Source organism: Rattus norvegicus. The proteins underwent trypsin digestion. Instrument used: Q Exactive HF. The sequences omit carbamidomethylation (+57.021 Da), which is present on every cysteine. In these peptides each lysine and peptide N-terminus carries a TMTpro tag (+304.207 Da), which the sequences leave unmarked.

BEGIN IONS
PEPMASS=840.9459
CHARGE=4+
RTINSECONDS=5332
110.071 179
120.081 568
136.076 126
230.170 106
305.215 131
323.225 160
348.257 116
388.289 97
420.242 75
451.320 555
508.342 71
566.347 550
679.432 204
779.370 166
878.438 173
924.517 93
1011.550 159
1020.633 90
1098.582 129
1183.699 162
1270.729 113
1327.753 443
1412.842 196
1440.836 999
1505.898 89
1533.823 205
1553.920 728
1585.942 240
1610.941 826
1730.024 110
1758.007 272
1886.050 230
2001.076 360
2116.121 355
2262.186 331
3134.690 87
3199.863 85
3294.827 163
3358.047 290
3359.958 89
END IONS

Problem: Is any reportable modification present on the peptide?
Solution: No reportable modification.

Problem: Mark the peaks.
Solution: y1+ +K (451.32) | y2+ +D (566.35) | y3+ +L (679.43) | y5+ +MN (924.52) | y6+ +S (1011.55) | y7+ +S (1098.58) | b1+ +D (420.24) | b4+ +KPA (1020.63) | b5+ +Y (1183.70) | b6+ +S (1270.73) | b7+ +G (1327.75) | b8+ +L (1440.84) | b9+ +L (1553.92) | b10+ +G (1610.94) | b11+ +F (1758.01) | b14+ +EDN (2116.12) | a8+ (1412.84) | a11+ (1730.02) | F immonium (120.08) | Y immonium (136.08) | intact tag (305.22)

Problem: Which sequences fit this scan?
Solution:
  DKPAYSGLLGFEDNFSSMNLDK (almost certain)